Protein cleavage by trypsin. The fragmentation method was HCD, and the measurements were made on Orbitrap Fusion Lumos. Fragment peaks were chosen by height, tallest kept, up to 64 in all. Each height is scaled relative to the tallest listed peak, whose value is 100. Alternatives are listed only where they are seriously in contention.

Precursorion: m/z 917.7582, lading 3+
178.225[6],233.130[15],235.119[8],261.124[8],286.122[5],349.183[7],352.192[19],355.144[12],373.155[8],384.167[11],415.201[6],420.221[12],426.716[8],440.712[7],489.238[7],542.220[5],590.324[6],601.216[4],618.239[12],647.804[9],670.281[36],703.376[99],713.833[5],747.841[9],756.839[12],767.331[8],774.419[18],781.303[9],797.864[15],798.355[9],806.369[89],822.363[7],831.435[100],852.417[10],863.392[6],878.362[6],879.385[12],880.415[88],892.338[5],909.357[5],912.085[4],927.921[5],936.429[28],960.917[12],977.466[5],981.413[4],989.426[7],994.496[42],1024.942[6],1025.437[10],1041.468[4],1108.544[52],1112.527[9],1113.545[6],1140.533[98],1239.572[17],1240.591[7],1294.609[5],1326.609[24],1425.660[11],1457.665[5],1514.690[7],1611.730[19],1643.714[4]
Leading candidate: PHFC[Carbamidomethyl]QPLPYPGMSMNYGAP[Oxidation]GLASSR
Probability: 99%
Formula: C121H179N33O35S3
Theoretical neutral mass: 2750.2403 Da
Explained intensity: 91%
Bonds covered: 19 of 24
Precursor neutral mass: 2750.253 Da
Interpreted peaks:
- y3, 349.183
- y4, 420.221
- y6, 590.324
- y7, 703.376
- y7^2+, 352.192
- y8, 774.419
- y9, 831.435
- y10, 994.496
- y11, 1108.544
- y12, 1239.572
- y13, 1326.609
- y14, 1457.665
- y15, 1514.690
- y16, 1611.730
- y16^2+, 806.369
- y18^2+, 936.429
- b2, 235.119
- b4, 542.220
- b5, 670.281
- b6, 767.331
- b6^2+, 384.167
- b7, 880.415
- b7^2+, 440.712
- b8, 977.466
- b8^2+, 489.238
- b9, 1140.533
- b11, 1294.609
- b11^2+, 647.804
- b12, 1425.660
- b13^2+, 756.839
- b14, 1643.714
- b14^2+, 822.363
- b15^2+, 879.385
- b16^2+, 960.917
- b17^2+, 989.426
- b18^2+, 1024.942
- y16-17^2+, 797.864
- y18-17^2+, 927.921
- b7-17, 863.392
- b13-18^2+, 747.841
- a7, 852.417
- precursor-17^3+, 912.085
- int PY-28, 233.130
- int PY, 261.124
- int PGM, 286.122
- int PGMS, 373.155
- int PYPG, 415.201
- int PGMSMN, 618.239
- b18^2+ 13C, 1025.437